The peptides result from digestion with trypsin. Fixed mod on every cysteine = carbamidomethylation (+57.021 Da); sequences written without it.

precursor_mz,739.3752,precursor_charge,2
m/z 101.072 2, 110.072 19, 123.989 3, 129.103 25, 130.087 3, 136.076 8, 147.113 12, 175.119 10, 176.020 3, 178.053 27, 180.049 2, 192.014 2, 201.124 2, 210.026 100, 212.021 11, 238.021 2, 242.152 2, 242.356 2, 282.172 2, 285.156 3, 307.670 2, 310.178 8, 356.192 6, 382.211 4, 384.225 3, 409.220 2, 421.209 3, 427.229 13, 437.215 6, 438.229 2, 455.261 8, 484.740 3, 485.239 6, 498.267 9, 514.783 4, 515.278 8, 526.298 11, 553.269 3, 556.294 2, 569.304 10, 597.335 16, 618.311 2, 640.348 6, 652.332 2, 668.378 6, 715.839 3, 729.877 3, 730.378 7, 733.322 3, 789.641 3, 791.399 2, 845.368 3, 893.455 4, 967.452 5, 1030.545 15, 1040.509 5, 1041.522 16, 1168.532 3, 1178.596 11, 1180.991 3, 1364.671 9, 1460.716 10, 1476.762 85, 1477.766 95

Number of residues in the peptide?
12 residues in total.

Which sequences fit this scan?
LGEHFNKVDQYK, probability 0.99

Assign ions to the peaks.
ion	m/z
Imm-Q	101.072
Imm-H	110.072
y1-H2O	129.103
y1-NH3	130.087
Imm-Y	136.076
y1	147.113
y2	310.178
a4	409.220
y3-NH3	421.209
b4	437.215
y3	438.229
y4	553.269
y5	652.332
prec-H2O(2+)	730.378
b9	1040.509
y8	1041.522
y9	1178.596
y11	1364.671

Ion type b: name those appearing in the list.
b4 and b9.

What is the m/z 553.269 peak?
Peak m/z 553.269 -> y4: the last 4 residues (DQYK), charge 1+.

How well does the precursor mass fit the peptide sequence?
The m/z calculates to 739.3753, so the error is -0.2 ppm.